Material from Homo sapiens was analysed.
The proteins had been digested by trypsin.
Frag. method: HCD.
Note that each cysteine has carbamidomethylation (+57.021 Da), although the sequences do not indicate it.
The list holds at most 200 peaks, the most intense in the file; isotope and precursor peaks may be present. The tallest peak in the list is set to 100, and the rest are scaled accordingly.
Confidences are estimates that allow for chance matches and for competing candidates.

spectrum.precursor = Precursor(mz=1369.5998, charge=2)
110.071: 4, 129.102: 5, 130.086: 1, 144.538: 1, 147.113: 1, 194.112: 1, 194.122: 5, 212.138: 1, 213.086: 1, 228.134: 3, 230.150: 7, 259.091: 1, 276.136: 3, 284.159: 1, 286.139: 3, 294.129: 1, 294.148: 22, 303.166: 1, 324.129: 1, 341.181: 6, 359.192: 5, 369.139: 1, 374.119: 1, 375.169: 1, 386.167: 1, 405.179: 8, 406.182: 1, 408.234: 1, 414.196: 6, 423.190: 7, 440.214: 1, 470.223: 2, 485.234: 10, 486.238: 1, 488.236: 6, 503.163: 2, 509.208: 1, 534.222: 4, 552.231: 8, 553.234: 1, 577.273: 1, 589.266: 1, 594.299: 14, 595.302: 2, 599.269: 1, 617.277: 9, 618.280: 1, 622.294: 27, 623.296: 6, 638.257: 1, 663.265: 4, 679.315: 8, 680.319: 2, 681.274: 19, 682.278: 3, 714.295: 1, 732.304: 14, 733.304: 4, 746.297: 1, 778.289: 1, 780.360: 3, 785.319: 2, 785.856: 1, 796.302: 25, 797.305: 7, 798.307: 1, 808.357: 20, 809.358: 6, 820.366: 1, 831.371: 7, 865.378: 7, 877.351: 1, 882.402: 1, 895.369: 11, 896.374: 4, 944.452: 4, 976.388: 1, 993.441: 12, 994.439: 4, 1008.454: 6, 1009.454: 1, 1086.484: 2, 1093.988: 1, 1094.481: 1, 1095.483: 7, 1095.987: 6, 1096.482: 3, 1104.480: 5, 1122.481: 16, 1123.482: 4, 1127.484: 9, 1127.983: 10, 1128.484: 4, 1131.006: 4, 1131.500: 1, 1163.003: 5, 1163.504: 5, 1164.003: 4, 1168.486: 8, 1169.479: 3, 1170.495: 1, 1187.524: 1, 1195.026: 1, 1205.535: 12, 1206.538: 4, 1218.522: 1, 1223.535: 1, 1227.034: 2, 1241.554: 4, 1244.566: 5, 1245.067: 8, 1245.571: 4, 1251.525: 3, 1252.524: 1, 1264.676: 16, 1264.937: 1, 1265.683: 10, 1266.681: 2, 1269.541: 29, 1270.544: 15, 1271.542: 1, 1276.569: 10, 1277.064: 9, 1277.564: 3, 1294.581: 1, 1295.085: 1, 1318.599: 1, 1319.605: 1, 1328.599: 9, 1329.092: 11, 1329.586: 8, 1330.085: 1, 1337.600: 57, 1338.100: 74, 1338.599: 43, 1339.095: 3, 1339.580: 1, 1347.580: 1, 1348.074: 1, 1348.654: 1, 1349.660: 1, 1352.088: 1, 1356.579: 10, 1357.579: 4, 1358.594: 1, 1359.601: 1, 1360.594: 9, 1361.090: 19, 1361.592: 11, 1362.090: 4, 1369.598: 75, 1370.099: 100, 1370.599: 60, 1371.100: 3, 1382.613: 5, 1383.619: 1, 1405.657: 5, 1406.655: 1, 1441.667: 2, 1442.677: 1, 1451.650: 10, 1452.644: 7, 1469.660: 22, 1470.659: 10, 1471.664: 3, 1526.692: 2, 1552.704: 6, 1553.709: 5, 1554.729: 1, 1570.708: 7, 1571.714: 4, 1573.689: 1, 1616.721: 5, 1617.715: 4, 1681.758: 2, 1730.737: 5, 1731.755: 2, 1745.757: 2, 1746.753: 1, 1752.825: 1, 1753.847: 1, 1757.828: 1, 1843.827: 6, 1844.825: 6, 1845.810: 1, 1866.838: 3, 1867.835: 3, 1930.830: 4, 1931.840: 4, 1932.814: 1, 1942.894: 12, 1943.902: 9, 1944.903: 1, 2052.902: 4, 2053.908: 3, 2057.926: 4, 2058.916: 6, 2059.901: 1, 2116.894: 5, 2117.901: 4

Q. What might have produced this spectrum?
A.
1. ADVQAHGEGQEFSITCLVDEEEM[Oxidation]K (99%)

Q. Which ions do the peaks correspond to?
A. 110.07 (immonium H), 129.10 (y1-H2O), 130.09 (y1-NH3), 147.11 (y1), 228.13 (VQ internal), 230.15 (y2-CH4SO), 259.09 (EE internal), 276.14 (y2-H2O), 286.14 (b3), 294.15 (y2), 324.13 (HGE internal), 359.19 (y3-CH4SO), 374.12 (DEE internal), 375.17 (ITC internal), 405.18 (y3-H2O), 406.18 (y3-H2O iso1), 414.20 (b4), 423.19 (y3), 485.23 (b5), 486.24 (b5 iso1), 488.24 (y4-CH4SO), 503.16 (DEEE internal), 534.22 (y4-H2O), 552.23 (y4), 553.23 (y4 iso1), 594.30 (a6), 595.30 (a6 iso1), 617.28 (y5-CH4SO), 618.28 (y5-CH4SO iso1), 622.29 (b6), 623.30 (b6 iso1), 663.27 (y5-H2O), 679.32 (b7), 680.32 (b7 iso1), 681.27 (y5), 682.28 (y5 iso1), 732.30 (y6-CH4SO), 733.30 (y6-CH4SO iso1), 778.29 (y6-H2O), 780.36 (a8), 785.86 (b15 2+), 796.30 (y6), 797.31 (y6 iso1), 798.31 (y6 iso2), 808.36 (b8), 809.36 (b8 iso1), 831.37 (y7-CH4SO), 865.38 (b9), 877.35 (y7-H2O), 895.37 (y7), 896.37 (y7 iso1), 944.45 (y8-CH4SO), 993.44 (b10), 994.44 (b10 iso1), 1008.45 (y8), 1009.45 (y8 iso1), 1093.99 (b20 2+), 1094.48 (a11), 1095.48 (y19-CH4SO 2+), 1095.99 (y19-CH4SO 2+ iso1), 1096.48 (y19-CH4SO 2+ iso2), 1104.48 (y9-CH4SO), 1122.48 (b11), 1123.48 (b11 iso1), 1127.48 (y19 2+), 1127.98 (y19 2+ iso1), 1128.48 (y19 2+ iso2), 1131.01 (y20-CH4SO 2+), 1131.50 (y20-CH4SO 2+ iso1), 1163.00 (y20 2+), 1163.50 (y20 2+ iso1), 1164.00 (y20 2+ iso2), 1168.49 (y9), 1169.48 (y9 iso1), 1195.03 (y21-CH4SO 2+), 1205.54 (y10-CH4SO), 1206.54 (y10-CH4SO iso1), 1218.52 (y21-NH3 2+), 1227.03 (y21 2+), 1241.55 (a12), 1244.57 (y22-CH4SO 2+), 1245.07 (y22-CH4SO 2+ iso1), 1245.57 (y22-CH4SO 2+ iso2), 1269.54 (b12), 1270.54 (b12 iso1), 1271.54 (b12 iso2), 1276.57 (y22 2+), 1277.06 (y22 2+ iso1), 1277.56 (y22 2+ iso2), 1337.60 (prec-CH4SO 2+), 1338.10 (prec-CH4SO 2+ iso1), 1338.60 (prec-CH4SO 2+ iso2), 1339.10 (prec-CH4SO 2+ iso3), 1356.58 (b13), 1357.58 (b13 iso1), 1358.59 (b13 iso2), 1359.60 (b13 iso3), 1360.59 (prec-H2O 2+), 1361.09 (prec-NH3 2+), 1361.59 (prec-NH3 2+ iso1), 1362.09 (prec-NH3 2+ iso2), 1369.60 (prec 2+), 1370.10 (prec 2+ iso1), 1370.60 (prec 2+ iso2), 1371.10 (prec 2+ iso3), 1382.61 (y11), 1383.62 (y11 iso1), 1405.66 (y12-CH4SO), 1406.66 (y12-CH4SO iso1), 1441.67 (a14), 1442.68 (a14 iso1), 1451.65 (b14-H2O), 1452.64 (b14-H2O iso1), 1469.66 (b14), 1470.66 (b14 iso1), 1471.66 (b14 iso2), 1552.70 (b15-H2O), 1553.71 (b15-H2O iso1), 1570.71 (b15), 1571.71 (b15 iso1), 1616.72 (y13), 1617.72 (y13 iso1), 1681.76 (y14-CH4SO), 1730.74 (b16), 1731.76 (b16 iso1), 1745.76 (y14), 1746.75 (y14 iso1), 1843.83 (b17), 1844.83 (b17 iso1), 1866.84 (y16-CH4SO), 1867.84 (y16-CH4SO iso1), 1930.83 (y16), 1931.84 (y16 iso1), 1942.89 (b18), 1943.90 (b18 iso1), 1944.90 (b18 iso2), 2052.90 (y18-CH4SO), 2053.91 (y18-CH4SO iso1), 2057.93 (b19), 2058.92 (b19 iso1), 2116.89 (y18), 2117.90 (y18 iso1)

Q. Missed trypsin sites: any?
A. None were missed.

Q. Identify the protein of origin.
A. Inter-alpha-trypsin inhibitor heavy chain H1 (ITIH1, P19827), residues 525 to 548.

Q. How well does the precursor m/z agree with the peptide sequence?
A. That is an error of +0.1 ppm, since the calculated m/z is 1369.5996.

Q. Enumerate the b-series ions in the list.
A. b3, b4, b5, b6, b7, b8, b9, b10, b11, b12, b13, b14, b15, b16, b17, b18, b19 and b20.